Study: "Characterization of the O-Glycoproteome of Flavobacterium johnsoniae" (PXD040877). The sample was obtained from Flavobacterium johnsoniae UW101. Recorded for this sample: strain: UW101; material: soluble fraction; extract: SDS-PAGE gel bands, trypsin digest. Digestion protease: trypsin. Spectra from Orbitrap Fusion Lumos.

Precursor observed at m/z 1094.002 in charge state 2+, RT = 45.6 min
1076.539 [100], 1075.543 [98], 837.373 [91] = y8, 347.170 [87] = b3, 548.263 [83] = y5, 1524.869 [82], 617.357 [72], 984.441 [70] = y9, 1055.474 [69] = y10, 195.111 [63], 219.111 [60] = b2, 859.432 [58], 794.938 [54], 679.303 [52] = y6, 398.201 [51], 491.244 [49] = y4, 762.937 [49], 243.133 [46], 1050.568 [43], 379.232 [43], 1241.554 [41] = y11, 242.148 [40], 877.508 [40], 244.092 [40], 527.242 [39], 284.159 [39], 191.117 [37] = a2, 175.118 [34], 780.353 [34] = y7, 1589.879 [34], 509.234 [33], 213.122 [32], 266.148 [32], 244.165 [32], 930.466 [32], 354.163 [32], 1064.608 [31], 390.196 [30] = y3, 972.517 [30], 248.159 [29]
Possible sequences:
1) FAQLEELDWAFGTMGTQDK	almost certain
Modifications: none
Chemical formula: C98H143N23O32S
Calculated mass: 2185.9990 Da
Backbone bonds with an ion: 11 of 18
Protein: Radical SAM domain protein (Fjoh_4972, A5F9Z2)
Location: 121-139
Organism: Flavobacterium johnsoniae
Neutral mass: 2185.989 Da
Residues whose order the peaks leave open: F1-A2, L4-D8, Q17-K19